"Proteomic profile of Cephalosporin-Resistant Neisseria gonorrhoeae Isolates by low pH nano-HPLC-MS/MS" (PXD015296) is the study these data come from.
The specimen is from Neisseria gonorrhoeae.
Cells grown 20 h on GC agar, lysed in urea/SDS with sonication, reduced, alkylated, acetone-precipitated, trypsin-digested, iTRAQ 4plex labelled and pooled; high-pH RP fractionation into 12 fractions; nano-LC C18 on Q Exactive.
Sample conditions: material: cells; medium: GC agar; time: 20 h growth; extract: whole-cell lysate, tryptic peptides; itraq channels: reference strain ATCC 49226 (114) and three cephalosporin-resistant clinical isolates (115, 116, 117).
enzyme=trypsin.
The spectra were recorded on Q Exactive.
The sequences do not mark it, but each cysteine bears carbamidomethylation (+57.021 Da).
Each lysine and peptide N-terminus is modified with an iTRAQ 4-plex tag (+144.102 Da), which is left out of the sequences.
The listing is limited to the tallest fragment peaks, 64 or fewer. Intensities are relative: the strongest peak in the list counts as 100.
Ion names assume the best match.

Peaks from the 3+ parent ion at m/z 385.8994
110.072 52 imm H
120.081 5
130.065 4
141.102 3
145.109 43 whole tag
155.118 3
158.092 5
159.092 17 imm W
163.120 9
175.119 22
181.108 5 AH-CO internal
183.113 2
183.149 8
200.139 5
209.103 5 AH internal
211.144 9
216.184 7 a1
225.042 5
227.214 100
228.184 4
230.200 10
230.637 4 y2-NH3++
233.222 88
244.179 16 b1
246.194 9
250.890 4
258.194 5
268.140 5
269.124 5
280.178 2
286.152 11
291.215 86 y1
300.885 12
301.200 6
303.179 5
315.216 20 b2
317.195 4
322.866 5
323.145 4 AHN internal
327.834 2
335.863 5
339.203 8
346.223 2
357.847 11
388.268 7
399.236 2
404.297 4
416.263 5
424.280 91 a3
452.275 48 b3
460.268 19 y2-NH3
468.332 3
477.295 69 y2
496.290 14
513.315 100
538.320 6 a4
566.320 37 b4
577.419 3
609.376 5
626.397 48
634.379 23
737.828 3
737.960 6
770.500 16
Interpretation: VAHNIWK
Confidence: 99%
Formula: C49[13C]6H86N14[15N]2O11
Calculated mass: 1154.6804 Da
Share of listed intensity explained: 46%
Bonds covered: 6 of 6
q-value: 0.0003
Measured neutral mass: 1154.676 Da